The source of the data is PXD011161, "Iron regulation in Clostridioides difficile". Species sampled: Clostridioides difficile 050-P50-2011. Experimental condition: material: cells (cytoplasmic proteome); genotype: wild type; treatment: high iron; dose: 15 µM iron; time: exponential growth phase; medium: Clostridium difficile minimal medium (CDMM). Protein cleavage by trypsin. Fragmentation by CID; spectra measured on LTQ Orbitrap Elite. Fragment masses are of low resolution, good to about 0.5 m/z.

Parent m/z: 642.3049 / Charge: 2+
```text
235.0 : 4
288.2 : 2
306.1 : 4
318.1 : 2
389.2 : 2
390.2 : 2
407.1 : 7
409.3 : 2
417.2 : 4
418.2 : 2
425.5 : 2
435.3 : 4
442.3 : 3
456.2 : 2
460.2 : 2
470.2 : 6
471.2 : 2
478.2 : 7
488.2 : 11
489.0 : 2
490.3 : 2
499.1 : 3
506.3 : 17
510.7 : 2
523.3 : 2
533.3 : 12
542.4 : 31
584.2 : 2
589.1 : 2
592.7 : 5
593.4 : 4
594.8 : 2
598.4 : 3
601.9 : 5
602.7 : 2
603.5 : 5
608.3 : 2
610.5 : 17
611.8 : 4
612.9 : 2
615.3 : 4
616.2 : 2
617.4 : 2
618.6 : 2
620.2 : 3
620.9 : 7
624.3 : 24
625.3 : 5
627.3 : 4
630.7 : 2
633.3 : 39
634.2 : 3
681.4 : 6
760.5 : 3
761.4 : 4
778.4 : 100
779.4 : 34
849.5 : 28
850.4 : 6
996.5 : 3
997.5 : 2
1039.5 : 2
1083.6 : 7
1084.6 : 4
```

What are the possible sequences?
- VTSM[+15.9949]APGTNYAR (0.99)

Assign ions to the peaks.
288.2 [b3], 409.3 [y3], 417.2 [b4-18], 418.2 [b4-18 M+1], 435.3 [b4], 478.2 [a5], 488.2 [b5-18], 489.0 [b5-18 M+1], 506.3 [b5], 523.3 [y4], 533.3 [y10-18^2+], 542.4 [y10^2+], 624.3 [y5], 625.3 [y5 M+1], 633.3 [prec-18^2+], 681.4 [y6], 760.5 [y7-18], 778.4 [y7], 779.4 [y7 M+1], 849.5 [y8], 850.4 [y8 M+1], 996.5 [y9], 997.5 [y9 M+1], 1083.6 [y10], 1084.6 [y10 M+1]

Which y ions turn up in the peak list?
y3, y4, y5, y6, y7, y8, y9 and y10.